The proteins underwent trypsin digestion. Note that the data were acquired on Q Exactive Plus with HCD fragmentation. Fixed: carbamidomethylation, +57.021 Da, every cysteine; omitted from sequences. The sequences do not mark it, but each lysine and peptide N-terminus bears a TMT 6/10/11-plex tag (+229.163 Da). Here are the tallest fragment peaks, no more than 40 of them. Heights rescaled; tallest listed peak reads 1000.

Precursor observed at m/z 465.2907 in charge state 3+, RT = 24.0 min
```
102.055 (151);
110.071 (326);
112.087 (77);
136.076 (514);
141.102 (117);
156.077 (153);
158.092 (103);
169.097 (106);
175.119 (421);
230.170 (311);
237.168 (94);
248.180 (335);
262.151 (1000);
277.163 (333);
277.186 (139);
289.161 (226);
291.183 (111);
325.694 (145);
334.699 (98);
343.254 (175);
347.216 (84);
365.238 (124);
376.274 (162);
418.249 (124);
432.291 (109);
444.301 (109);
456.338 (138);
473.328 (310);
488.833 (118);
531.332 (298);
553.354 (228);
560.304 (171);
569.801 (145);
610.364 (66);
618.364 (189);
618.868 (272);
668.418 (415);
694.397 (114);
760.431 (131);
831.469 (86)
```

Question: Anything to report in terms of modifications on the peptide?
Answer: Modifications to report: none.

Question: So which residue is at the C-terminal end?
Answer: Arginine, symbol R.

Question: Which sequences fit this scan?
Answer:
  KYLLENR	99%

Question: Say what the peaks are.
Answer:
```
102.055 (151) imm. E;
110.071 (326) ?;
112.087 (77) imm. R-NH3;
136.076 (514) imm. Y;
141.102 (117) ?;
156.077 (153) ?;
158.092 (103) y1-NH3+;
169.097 (106) ?;
175.119 (421) y1+;
230.170 (311) cleaved tag;
237.168 (94) ?;
248.180 (335) ?;
262.151 (1000) ?;
277.163 (333) ?;
277.186 (139) ?;
289.161 (226) y2+;
291.183 (111) ?;
325.694 (145) ?;
334.699 (98) ?;
343.254 (175) ?;
347.216 (84) ?;
365.238 (124) ?;
376.274 (162) ?;
418.249 (124) ?;
432.291 (109) b3++;
444.301 (109) ?;
456.338 (138) ?;
473.328 (310) ?;
488.833 (118) b4++;
531.332 (298) ?;
553.354 (228) b5++;
560.304 (171) ?;
569.801 (145) ?;
610.364 (66) ?;
618.364 (189) ?;
618.868 (272) ?;
668.418 (415) ?;
694.397 (114) ?;
760.431 (131) ?;
831.469 (86) ?
```